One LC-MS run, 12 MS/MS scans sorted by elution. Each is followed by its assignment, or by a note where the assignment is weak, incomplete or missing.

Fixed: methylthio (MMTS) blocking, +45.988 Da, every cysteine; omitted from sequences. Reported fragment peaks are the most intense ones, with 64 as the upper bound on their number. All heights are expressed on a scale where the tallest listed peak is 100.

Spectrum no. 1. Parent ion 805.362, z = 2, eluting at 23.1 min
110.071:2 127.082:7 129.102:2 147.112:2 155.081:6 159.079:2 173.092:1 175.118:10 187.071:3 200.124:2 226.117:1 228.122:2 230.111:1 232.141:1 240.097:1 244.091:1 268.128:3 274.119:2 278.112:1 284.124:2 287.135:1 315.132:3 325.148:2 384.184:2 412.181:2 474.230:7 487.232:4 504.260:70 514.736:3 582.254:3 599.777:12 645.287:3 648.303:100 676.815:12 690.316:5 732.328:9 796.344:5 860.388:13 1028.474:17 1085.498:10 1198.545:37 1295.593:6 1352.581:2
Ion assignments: 175.118 (y1+ +R), 474.230 (y4+ +P[+15.9949]GE), 645.287 (y6+ +GN), 732.328 (y7+ +S), 860.388 (y9+ +GA), 1028.474 (y11+ +PA), 514.736 (y11++), 1085.498 (y12+ +G), 1198.545 (y13+ +P[+15.9949]), 599.777 (y13++), 1295.593 (y14+ +P), 648.303 (y14++), 676.815 (y15++ +G), 187.071 (b2+ +GE), 315.132 (b4+ +AG), 412.181 (b5+ +P), 582.254 (b7+ +P[+15.9949]G), 287.135 (y2-NH3+), 240.097 (b3-H2O+), 159.079 (a2+), 230.111 (a3+), 155.081 (internal GP), 226.117 (internal AGP), 268.128 (internal GPP[+15.9949]), 325.148 (internal GPP[+15.9949]G)
Putative IDs:
#1 GEAGPP[+15.9949]GPAGASGNP[+15.9949]GER	favoured, 75%
#2 another sequence or form	outside chance, 25%

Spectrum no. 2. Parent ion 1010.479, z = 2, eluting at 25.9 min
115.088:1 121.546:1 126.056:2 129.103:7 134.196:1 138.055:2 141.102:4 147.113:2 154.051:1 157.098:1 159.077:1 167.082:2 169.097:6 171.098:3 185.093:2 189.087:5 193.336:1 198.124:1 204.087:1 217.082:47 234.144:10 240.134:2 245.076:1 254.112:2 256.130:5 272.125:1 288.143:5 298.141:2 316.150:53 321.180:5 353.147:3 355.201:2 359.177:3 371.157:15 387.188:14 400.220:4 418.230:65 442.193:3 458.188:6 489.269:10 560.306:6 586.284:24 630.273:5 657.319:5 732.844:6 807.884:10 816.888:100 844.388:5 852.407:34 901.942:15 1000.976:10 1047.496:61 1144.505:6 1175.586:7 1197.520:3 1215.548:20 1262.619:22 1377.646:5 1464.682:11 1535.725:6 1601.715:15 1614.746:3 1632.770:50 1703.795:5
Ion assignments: 147.113 (y1+ +K), 234.144 (y2+ +S), 321.180 (y3+ +S), 418.230 (y4+ +P), 489.269 (y5+ +A), 560.306 (y6+ +A), 1047.496 (y11+), 1175.586 (y12+ +K), 1262.619 (y13+ +S), 1377.646 (y14+ +D), 1464.682 (y15+ +S), 732.844 (y15++), 1535.725 (y16+ +A), 1632.770 (y17+ +P), 816.888 (y17++), 1703.795 (y18+ +A), 852.407 (y18++), 901.942 (y19++ +V), 217.082 (b2+ +SE), 316.150 (b3+ +V), 387.188 (b4+ +A), 1601.715 (b17+), 129.103 (y1-H2O+), 400.220 (y4-H2O+), 1614.746 (y17-H2O+), 807.884 (y17-H2O++), 298.141 (b3-H2O+), 189.087 (a2+), 1000.976 (p-H2O++), 141.102 (internal AP-CO), 157.098 (internal PS-CO), 159.077 (internal AS), 167.082 (internal PS-H2O), 169.097 (internal AP), 185.093 (internal PS), 240.134 (internal APA), 254.112 (internal PSS-H2O), 256.130 (internal PAS), 272.125 (internal PSS), 371.157 (internal PASD), 458.188 (internal PASDS), 586.284 (internal PASDSK)
Putative IDs:
#1 SEVAPASDSKPSSSEAAPSSK picked at isotope +1	secure, 99%
PTMs: none | Matched intensity: 89% | Order not shown by the fragments: S1-E2, P11-E15

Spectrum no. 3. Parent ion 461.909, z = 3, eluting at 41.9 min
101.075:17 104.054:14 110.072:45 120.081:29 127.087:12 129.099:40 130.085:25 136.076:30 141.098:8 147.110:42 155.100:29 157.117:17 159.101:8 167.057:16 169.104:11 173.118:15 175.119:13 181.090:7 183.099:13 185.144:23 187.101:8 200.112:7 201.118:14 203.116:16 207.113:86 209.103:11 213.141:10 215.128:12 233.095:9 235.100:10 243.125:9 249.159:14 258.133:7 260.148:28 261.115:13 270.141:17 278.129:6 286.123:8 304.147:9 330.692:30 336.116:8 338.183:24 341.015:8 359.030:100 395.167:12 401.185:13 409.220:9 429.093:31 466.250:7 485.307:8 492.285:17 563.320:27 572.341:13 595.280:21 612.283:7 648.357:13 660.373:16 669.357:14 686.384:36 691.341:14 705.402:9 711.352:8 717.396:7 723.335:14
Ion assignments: 147.110 (y1+ +K), 492.285 (y4+ +TMI), 563.320 (y5+ +A), 660.373 (y6+ +P), 330.692 (y6++), 717.396 (y7+ +G), 338.183 (b3+ +TVH), 409.220 (b4+ +A), 595.280 (b6+ +GE), 723.335 (b8+ +AG), 130.085 (y1-NH3+), 395.167 (internal HAGE), 401.185 (internal PATM), 104.054 (imm M), 110.072 (imm H)
Putative IDs:
#1 TVHAGEAGPATMIK picked at isotope +1	secure, 99%
PTMs: none | Matched intensity: 27% | Order not shown by the fragments: T1-H3, G5-E6, T11-I13

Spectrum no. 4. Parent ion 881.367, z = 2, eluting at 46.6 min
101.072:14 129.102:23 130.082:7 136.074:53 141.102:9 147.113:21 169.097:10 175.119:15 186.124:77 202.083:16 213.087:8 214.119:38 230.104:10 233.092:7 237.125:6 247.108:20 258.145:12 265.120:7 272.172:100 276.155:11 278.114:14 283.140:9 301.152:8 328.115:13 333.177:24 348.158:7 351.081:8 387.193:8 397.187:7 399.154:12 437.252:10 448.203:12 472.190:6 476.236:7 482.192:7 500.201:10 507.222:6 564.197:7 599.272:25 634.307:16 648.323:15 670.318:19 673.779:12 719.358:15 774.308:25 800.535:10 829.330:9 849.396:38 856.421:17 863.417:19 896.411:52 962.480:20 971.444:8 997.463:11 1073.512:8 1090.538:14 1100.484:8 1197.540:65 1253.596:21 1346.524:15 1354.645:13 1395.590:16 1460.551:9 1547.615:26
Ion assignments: 147.113 (y1+ +K), 276.155 (y2+ +E), 333.177 (y3+ +G), 448.203 (y4+ +D), 648.323 (y6+ +SL), 719.358 (y7+ +A), 856.421 (y8+ +H), 971.444 (y9+ +D), 1100.484 (y10+ +E), 1197.540 (y11+ +P), 599.272 (y11++), 1346.524 (y12+ +C), 673.779 (y12++), 1547.615 (y14+ +SN), 774.308 (y14++), 214.119 (b2+ +NV), 301.152 (b3+ +S), 564.197 (b5+ +NC), 129.102 (y1-H2O+), 258.145 (y2-H2O+), 283.140 (b3-H2O+), 397.187 (b4-H2O+), 186.124 (a2+), 202.083 (internal SN), 351.081 (internal SNC)
Putative IDs:
#1 NVSNCPEDHASLDGEK picked at isotope +1	secure, 99%
PTMs: only the fixed ones | Matched intensity: 44% | Order not shown by the fragments: N1-V2, S11-L12

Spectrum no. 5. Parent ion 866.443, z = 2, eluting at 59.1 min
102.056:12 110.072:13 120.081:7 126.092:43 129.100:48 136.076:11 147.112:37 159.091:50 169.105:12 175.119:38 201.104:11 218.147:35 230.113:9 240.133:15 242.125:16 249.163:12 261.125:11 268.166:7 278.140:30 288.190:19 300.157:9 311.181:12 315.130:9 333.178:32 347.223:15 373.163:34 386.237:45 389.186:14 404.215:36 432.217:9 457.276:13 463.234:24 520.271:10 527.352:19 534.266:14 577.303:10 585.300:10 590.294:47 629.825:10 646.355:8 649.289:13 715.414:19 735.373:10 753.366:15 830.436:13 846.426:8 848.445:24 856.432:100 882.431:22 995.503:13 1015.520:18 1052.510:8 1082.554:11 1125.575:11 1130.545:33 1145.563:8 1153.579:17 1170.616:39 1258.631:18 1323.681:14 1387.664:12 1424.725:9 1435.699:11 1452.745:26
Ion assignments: 175.119 (y1+ +R), 715.414 (y6+), 830.436 (y7+ +D), 1015.520 (y9+ +NA), 1130.545 (y10+ +D), 1258.631 (y11+ +K), 629.825 (y11++), 1387.664 (y12+ +E), 230.113 (b2+ +QT), 585.300 (y5-NH3+), 882.431 (b8-H2O+), 856.432 (p-H2O++), 300.157 (internal ADL), 315.130 (internal ANE), 102.056 (imm E)
Putative IDs:
#1 QTLEKDNADLANEIR picked at isotope +2	secure, 99%
PTMs: none | Matched intensity: 26% | Order not shown by the fragments: Q1-T2, N7-A8, L10-I14

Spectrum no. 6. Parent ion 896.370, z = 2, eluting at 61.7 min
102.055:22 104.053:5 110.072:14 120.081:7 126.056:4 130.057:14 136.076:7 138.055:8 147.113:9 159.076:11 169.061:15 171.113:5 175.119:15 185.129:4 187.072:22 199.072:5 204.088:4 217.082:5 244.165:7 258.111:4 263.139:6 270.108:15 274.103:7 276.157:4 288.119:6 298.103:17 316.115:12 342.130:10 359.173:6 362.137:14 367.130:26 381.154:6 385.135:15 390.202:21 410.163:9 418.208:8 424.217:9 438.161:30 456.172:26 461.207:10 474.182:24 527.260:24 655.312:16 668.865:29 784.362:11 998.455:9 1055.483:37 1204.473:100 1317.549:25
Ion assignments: 147.113 (y1+ +K), 276.157 (y2+ +E), 390.202 (y3+ +N), 527.260 (y4+ +H), 655.312 (y5+ +Q), 784.362 (y6+ +E), 998.455 (y8+ +DV), 1055.483 (y9+ +G), 1204.473 (y10+ +C), 1317.549 (y11+ +I), 187.072 (b2+ +EG), 316.115 (b3+ +E), 474.182 (b5+ +SA), 169.061 (b2-H2O+), 298.103 (b3-H2O+), 385.135 (b4-H2O+), 456.172 (b5-H2O+), 102.055 (a1+), 159.076 (a2+), 288.119 (a3+), 185.129 (internal AI), 199.072 (internal ES-H2O), 217.082 (internal ES), 258.111 (internal EQ), 274.103 (internal GES), 381.154 (internal HNE), 110.072 (imm H)
Putative IDs:
#1 EGESAICGDVEQHNEK picked at isotope +1	secure, 99%
PTMs: only the fixed ones | Matched intensity: 66% | Order not shown by the fragments: E1-G2, S4-A5, D9-V10

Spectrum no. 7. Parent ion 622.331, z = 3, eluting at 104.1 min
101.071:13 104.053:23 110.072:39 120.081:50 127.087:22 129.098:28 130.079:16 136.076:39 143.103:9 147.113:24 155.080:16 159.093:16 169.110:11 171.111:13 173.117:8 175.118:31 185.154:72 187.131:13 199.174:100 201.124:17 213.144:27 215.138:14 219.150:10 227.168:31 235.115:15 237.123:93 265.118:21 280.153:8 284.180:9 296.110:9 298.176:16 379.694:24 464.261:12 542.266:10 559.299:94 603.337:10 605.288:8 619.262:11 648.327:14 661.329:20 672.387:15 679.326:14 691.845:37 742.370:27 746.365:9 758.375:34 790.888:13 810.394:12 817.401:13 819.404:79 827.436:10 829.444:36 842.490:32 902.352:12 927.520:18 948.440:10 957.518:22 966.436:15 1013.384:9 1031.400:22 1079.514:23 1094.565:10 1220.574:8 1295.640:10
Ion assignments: 175.118 (y1+ +R), 559.299 (y4+ +PWT), 280.153 (y4++), 672.387 (y5+ +I), 842.490 (y7+ +GL), 957.518 (y8+ +D), 1094.565 (y9+ +H), 1295.640 (y12+ +GGS), 648.327 (y12++), 691.845 (y13++ +S), 742.370 (y14++ +T), 790.888 (y15++ +P), 819.404 (y16++ +G), 1079.514 (b12+), 542.266 (y4-NH3+), 810.394 (y16-H2O++), 110.072 (imm H), 159.093 (imm W)
Putative IDs:
#1 LLGPTSGGSHDGLIPWTR picked at isotope +1	secure, 99%
PTMs: none | Matched intensity: 33% | Order not shown by the fragments: G7-S9, P15-T17

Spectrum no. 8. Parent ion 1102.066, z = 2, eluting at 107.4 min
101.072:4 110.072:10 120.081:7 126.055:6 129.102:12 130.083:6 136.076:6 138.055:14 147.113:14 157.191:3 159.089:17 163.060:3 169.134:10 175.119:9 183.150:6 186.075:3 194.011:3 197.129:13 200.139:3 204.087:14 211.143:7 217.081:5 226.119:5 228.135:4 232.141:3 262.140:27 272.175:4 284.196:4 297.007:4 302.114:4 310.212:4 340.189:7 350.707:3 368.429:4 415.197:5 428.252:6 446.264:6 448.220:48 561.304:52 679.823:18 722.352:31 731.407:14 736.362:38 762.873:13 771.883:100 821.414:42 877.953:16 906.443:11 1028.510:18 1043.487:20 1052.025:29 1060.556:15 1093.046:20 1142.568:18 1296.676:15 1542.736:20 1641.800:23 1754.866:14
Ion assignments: 147.113 (y1+ +K), 262.140 (y2+ +D), 448.220 (y3+ +W), 561.304 (y4+ +L), 731.407 (y6+ +AV), 1060.556 (y9+ +SEL), 1296.676 (y11+ +HV), 1052.025 (y18++), 197.129 (b2+ +VP), 310.212 (b3+ +L), 906.443 (b8+), 1043.487 (b9+ +H), 1142.568 (b10+ +V), 679.823 (b12++ +SE), 736.362 (b13++ +L), 1542.736 (b14+ +A), 771.883 (b14++), 1641.800 (b15+ +V), 821.414 (b15++), 877.953 (b16++ +L), 1028.510 (b18++ +WD), 129.102 (y1-H2O+), 762.873 (b14-H2O++), 169.134 (a2+), 1093.046 (p-NH3++), 183.150 (internal PL-CO), 211.143 (internal PL), 217.081 (internal ES), 284.196 (internal LAV), 302.114 (internal WD), 340.189 (internal PLE), 415.197 (internal LWD), 110.072 (imm H), 159.089 (imm W)
Putative IDs:
#1 VPLENESHHVSELAVLWDK picked at isotope +1	secure, 99%
PTMs: none | Matched intensity: 81% | Order not shown by the fragments: E4-H8, S11-E12

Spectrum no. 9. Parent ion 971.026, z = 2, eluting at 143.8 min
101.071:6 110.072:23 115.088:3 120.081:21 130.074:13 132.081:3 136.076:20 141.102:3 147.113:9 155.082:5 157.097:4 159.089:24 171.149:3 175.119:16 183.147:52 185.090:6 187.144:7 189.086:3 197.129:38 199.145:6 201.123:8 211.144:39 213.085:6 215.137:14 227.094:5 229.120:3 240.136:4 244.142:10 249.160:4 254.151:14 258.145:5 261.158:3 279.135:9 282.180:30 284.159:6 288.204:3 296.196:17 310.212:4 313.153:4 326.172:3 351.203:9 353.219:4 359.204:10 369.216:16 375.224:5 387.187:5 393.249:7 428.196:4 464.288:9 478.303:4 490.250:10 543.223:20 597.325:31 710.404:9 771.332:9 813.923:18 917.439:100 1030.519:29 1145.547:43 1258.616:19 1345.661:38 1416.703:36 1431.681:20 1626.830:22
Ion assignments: 147.113 (y1+ +K), 375.224 (y3+ +VE), 490.250 (y4+ +D), 917.439 (y8+), 1030.519 (y9+ +I), 1145.547 (y10+ +D), 1258.616 (y11+ +I), 1345.661 (y12+ +S), 1416.703 (y13+ +A), 1626.830 (y15+ +PI), 813.923 (y15++), 215.137 (b2+ +IT), 258.145 (y2-H2O+), 197.129 (b2-H2O+), 296.196 (b3-H2O+), 393.249 (b4-H2O+), 187.144 (a2+), 157.097 (internal PS-CO), 185.090 (internal PS), 201.123 (internal TV), 211.144 (internal PI), 229.120 (internal ID), 282.180 (internal PIA), 310.212 (internal VPI), 326.172 (internal DIP), 387.187 (internal ASID), 428.196 (internal PSGW), 543.223 (internal PSGWD), 597.325 (internal PIASID), 159.089 (imm W)
Putative IDs:
#1 ITVPIASIDIPSGWDVEK picked at isotope +1	secure, 99%
PTMs: none | Matched intensity: 64% | Order not shown by the fragments: I1-T2, P4-I5, P11-W14, V16-E17

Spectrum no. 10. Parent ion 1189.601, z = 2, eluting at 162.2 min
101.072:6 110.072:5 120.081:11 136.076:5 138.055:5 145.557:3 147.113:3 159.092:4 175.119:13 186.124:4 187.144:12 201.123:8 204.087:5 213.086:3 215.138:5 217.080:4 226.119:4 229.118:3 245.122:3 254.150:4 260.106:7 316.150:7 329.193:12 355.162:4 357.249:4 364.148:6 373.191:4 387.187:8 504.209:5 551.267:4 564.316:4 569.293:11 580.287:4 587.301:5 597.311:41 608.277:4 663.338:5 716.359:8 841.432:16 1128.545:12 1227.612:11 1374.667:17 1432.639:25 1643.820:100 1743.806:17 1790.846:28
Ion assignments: 175.119 (y1+ +R), 329.193 (y3+ +PG), 597.311 (y6+ +PGN), 841.432 (y8+ +MI), 1128.545 (y11+ +TAD), 1227.612 (y12+ +V), 1374.667 (y13+ +F), 1643.820 (y16+ +PAT), 217.080 (b2+ +TD), 316.150 (b3+ +V), 387.187 (b4+ +A), 587.301 (b6+ +SL), 580.287 (y6-NH3+), 569.293 (b6-H2O+), 716.359 (b7-H2O+), 201.123 (internal SL), 120.081 (imm F)
Putative IDs:
#1 TDVASLFPATFVTADMIPGNPGR picked at isotope +1	secure, 99%
PTMs: none | Matched intensity: 60% | Order not shown by the fragments: T1-D2, S5-L6, P8-T10, T13-D15, M16-I17, P18-N20, P21-G22

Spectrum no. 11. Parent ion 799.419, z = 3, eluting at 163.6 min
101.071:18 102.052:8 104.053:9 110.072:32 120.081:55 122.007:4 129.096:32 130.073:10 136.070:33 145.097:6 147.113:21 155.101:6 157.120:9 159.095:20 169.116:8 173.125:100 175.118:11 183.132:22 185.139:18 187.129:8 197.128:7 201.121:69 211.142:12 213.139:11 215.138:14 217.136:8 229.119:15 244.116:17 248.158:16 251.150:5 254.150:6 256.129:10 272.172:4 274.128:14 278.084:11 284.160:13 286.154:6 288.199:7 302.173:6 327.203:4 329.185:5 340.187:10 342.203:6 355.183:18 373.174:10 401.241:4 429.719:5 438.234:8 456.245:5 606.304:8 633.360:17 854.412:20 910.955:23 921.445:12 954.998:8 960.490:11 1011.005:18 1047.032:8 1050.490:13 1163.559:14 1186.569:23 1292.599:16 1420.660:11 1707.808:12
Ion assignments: 147.113 (y1+ +K), 248.158 (y2+ +T), 606.304 (y5+ +KDD), 921.445 (y8+ +SEV), 1050.490 (y9+ +E), 1163.559 (y10+ +I), 1292.599 (y11+ +E), 1420.660 (y12+ +Q), 1707.808 (y15+ +STV), 854.412 (y15++), 910.955 (y16++ +I), 960.490 (y17++ +V), 1011.005 (y18++ +T), 201.121 (b2+ +TV), 302.173 (b3+ +T), 284.160 (b3-H2O+), 456.245 (b5-H2O+), 173.125 (a2+), 101.071 (imm Q)
Putative IDs:
#1 TVTATVISTVQEIESEVKDDTK picked at isotope +3	secure, 99%
PTMs: none | Matched intensity: 42% | Order not shown by the fragments: T1-V2, S8-V10, S15-V17, K18-D20

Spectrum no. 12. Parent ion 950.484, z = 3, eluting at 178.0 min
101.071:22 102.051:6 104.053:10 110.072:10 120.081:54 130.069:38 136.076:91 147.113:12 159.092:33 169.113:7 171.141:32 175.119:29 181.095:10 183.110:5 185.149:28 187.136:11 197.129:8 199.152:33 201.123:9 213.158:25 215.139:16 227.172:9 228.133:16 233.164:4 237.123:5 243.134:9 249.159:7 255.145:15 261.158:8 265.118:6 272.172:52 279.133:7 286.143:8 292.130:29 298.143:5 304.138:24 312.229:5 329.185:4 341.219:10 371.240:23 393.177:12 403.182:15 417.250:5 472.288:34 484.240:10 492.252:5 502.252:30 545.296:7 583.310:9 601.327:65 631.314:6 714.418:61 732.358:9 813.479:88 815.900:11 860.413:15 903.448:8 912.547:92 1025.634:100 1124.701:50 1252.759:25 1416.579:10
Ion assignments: 175.119 (y1+ +R), 272.172 (y2+ +P), 371.240 (y3+ +V), 472.288 (y4+ +T), 714.418 (y6+ +LE), 813.479 (y7+ +V), 912.547 (y8+ +V), 1025.634 (y9+ +L), 1124.701 (y10+ +V), 1252.759 (y11+ +Q), 502.252 (b5+), 601.327 (b6+ +V), 732.358 (b7+ +M), 860.413 (b8+ +Q), 255.145 (y2-NH3+), 228.133 (y4-NH3++), 484.240 (b5-H2O+), 583.310 (b6-H2O+), 197.129 (internal VP), 201.123 (internal TV), 213.158 (internal VL), 215.139 (internal LE-CO), 237.123 (internal TY-CO), 243.134 (internal LE), 265.118 (internal TY), 292.130 (internal YQ), 312.229 (internal VLV), 341.219 (internal QVL), 393.177 (internal TYQ), 403.182 (internal VSTD), 101.071 (imm Q), 104.053 (imm M), 136.076 (imm Y), 159.092 (imm W)
Putative IDs:
#1 VVSTDVMQN[+0.9840]GDWTYQVLVVLETVPR	probable, 85%
#2 another sequence or form	outside chance, 15%
PTMs: deamidation on N9 | Matched intensity: 73% | Order not shown by the fragments: V1-D5, N9-Y14, L20-E21

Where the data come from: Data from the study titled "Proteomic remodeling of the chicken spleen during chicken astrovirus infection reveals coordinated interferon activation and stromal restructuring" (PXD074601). The sample is from Gallus gallus. Recorded for this sample: strain: specific-pathogen-free White Leghorn; material: spleen; time: 4 days post-infection. The proteins underwent trypsin digestion. Acquired on Q Exactive.